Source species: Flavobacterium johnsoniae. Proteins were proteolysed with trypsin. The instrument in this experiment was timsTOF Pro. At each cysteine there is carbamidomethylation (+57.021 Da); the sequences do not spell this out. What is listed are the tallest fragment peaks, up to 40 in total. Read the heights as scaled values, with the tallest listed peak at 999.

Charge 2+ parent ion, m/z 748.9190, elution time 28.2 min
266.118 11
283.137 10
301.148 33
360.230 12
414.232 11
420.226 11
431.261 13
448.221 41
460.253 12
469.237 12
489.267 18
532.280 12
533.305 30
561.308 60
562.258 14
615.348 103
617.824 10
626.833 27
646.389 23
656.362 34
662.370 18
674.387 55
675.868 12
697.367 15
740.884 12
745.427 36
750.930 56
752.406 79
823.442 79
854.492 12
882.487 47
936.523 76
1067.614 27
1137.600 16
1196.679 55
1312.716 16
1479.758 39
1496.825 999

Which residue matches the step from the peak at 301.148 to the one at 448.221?
They sit 147.073 apart, and that matches phenylalanine (F) (residue mass 147.068).

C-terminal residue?
Lysine (K).

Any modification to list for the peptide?
No modifications to list.

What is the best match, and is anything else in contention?
GKDFIIAHPSANVK
How sure: 99%

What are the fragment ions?
360.23 = y3+ +NVK | 431.26 = y4+ +A | 615.35 = y6+ +PS | 752.41 = y7+ +H | 823.44 = y8+ +A | 936.52 = y9+ +I | 1196.68 = y11+ +FI | 656.36 = y12++ +D | 301.15 = b3+ +GKD | 448.22 = b4+ +F | 561.31 = b5+ +I | 674.39 = b6+ +I | 745.43 = b7+ +A | 882.49 = b8+ +H | 1137.60 = b11+ +PSA | 675.87 = b13++ +NV | 414.23 = y4-NH3+ | 460.25 = y9-NH3++ | 283.14 = b3-H2O+ | 617.82 = b12-NH3++ | 420.23 = a4+ | 646.39 = a6+ | 854.49 = a8+ | 1496.83 = p+

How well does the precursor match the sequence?
With a calculated m/z of 748.9146, the error comes to +5.8 ppm.

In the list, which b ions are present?
b3, b4, b5, b6, b7, b8, b11 and b13.